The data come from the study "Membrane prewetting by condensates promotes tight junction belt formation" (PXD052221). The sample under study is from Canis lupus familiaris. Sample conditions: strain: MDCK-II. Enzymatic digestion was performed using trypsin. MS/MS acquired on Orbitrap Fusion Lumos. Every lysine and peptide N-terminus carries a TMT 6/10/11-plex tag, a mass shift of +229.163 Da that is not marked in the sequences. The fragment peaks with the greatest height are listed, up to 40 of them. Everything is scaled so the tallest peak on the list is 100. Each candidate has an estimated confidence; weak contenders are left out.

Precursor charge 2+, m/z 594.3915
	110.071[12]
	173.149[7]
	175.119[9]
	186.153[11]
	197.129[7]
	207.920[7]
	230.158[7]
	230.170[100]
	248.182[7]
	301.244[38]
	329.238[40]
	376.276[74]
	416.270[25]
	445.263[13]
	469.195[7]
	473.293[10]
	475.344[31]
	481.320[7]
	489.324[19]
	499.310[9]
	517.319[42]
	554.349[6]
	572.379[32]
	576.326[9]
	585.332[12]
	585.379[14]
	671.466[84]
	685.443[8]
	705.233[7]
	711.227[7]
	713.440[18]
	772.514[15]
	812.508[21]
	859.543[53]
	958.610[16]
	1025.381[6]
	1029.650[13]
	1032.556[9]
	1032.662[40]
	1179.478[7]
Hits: {"VSTPVVK": "98%"}
Mods: only the fixed ones | Mass error: -0.6 ppm | Intensity explained: 68%
What each peak is:
	110.071[12] <?>
	173.149[7] <?>
	175.119[9] <?>
	186.153[11] <?>
	197.129[7] <internal-PV>
	207.920[7] <?>
	230.158[7] <?>
	230.170[100] <whole tag>
	248.182[7] <?>
	301.244[38] <a1+>
	329.238[40] <b1+>
	376.276[74] <y1+>
	416.270[25] <b2+>
	445.263[13] <?>
	469.195[7] <?>
	473.293[10] <?>
	475.344[31] <y2+>
	481.320[7] <?>
	489.324[19] <a3+>
	499.310[9] <b3-H2O+>
	517.319[42] <b3+>
	554.349[6] <?>
	572.379[32] <?>
	576.326[9] <?>
	585.332[12] <?>
	585.379[14] <?>
	671.466[84] <y4+>
	685.443[8] <a5+>
	705.233[7] <?>
	711.227[7] <?>
	713.440[18] <b5+>
	772.514[15] <y5+>
	812.508[21] <b6+>
	859.543[53] <y6+>
	958.610[16] <?>
	1025.381[6] <?>
	1029.650[13] <?>
	1032.556[9] <?>
	1032.662[40] <?>
	1179.478[7] <?>